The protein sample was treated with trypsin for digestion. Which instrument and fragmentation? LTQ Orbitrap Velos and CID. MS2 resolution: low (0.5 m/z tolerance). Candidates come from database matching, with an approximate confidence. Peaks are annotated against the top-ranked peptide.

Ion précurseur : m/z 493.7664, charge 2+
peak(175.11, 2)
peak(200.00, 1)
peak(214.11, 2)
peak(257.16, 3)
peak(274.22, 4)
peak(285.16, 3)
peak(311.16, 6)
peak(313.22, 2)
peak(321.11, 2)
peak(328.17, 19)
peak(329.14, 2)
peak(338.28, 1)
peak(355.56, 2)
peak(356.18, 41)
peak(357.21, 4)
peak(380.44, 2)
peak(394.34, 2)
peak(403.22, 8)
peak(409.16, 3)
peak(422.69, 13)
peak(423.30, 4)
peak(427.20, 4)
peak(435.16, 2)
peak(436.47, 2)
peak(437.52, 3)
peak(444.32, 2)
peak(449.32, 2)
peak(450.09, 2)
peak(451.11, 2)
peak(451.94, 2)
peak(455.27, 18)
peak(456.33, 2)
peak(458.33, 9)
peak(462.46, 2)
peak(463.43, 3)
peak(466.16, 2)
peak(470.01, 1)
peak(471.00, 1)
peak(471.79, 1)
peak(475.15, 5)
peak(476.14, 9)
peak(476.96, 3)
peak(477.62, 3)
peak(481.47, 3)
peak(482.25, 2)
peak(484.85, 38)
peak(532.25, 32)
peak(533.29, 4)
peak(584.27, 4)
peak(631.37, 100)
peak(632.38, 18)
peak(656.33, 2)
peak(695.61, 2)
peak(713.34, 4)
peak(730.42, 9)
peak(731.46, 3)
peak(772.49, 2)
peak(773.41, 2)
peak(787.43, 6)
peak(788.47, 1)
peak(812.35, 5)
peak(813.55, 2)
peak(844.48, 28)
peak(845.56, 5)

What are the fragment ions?
631.37 -> y5, 356.18 -> b5, 484.85 -> precursor-H2O²⁺, 532.25 -> y4, 844.48 -> y8, 328.17 -> a5, 632.38 -> y5+i, 455.27 -> b6, 422.69 -> y8²⁺, 458.33 -> y9²⁺, 730.42 -> y6, 403.22 -> y3, 787.43 -> y7, 845.56 -> y8+i, 812.35 -> b9, 584.27 -> b7, 357.21 -> b5+i, 533.29 -> y4+i, 274.22 -> y2, 731.46 -> y6+i, 175.11 -> y1, 456.33 -> b6+i, 788.47 -> y7+i

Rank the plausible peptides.
1. AAGGVVEEVR	0.99

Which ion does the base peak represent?
The m/z 631.37 peak is y5, meaning the last 5 residues (VEEVR), charge 1+.

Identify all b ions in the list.
b5, b6, b7 and b9.

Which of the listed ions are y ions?
y1, y2, y3, y4, y5, y6, y7, y8 and y9.

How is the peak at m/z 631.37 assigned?
m/z 631.37 represents y5, namely the last 5 residues (VEEVR), charge 1+.